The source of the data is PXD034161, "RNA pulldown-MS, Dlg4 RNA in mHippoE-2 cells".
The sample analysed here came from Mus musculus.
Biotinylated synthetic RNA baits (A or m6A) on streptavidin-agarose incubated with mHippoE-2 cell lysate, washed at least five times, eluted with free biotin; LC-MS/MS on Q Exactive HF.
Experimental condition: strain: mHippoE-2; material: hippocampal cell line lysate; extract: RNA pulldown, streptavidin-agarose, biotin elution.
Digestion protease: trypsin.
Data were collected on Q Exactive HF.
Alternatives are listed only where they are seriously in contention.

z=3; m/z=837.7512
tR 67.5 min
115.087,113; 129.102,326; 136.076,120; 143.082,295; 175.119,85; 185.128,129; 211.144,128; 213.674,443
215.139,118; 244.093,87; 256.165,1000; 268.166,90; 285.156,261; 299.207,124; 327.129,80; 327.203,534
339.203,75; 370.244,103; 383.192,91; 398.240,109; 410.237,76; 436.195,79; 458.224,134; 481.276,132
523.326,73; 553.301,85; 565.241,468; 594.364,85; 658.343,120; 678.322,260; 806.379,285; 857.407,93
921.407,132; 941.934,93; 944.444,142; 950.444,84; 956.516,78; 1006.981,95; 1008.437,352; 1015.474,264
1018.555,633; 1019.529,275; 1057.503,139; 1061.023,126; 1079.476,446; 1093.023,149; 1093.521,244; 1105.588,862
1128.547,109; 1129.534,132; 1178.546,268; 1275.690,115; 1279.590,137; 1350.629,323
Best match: AALAATLEEYKATVASDQIEM[+15.9949]NR, 0.99
Modified residues: oxidation on M21; Chemical formula: C106H175N29O39S; Matched intensity: 65%; Cleavages seen: 17 of 22; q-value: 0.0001; Source protein: Cytospin-A (Specc1l, Q2KN98); Precursor neutral mass: 2510.232 Da
Ion assignments: {"a2": 115.087, "imm. Y": 136.076, "b2": 143.082, "y1": 175.119, "internal AL": 185.128, "internal TL": 215.139, "internal DQ": 244.093, "b3": 256.165, "a4": 299.207, "b4": 327.203, "a5": 370.244, "b5": 398.240, "y3": 436.195, "b6-H2O": 481.276, "y4": 565.241, "b7-H2O": 594.364, "b13-H2O++": 658.343, "y5": 678.322, "y6": 806.379, "y7-CH4SO": 857.407, "y7": 921.407, "y16-NH3++": 941.934, "y8-CH4SO": 944.444, "y16++": 950.444, "y17++": 1006.981, "y8": 1008.437, "y9-CH4SO": 1015.474, "y18++": 1057.503, "y19-CH4SO++": 1061.023, "y9": 1079.476, "y19++": 1093.023, "y19++ iso1": 1093.521, "y20++": 1128.547, "y10": 1178.546, "y11": 1279.590, "y12": 1350.629}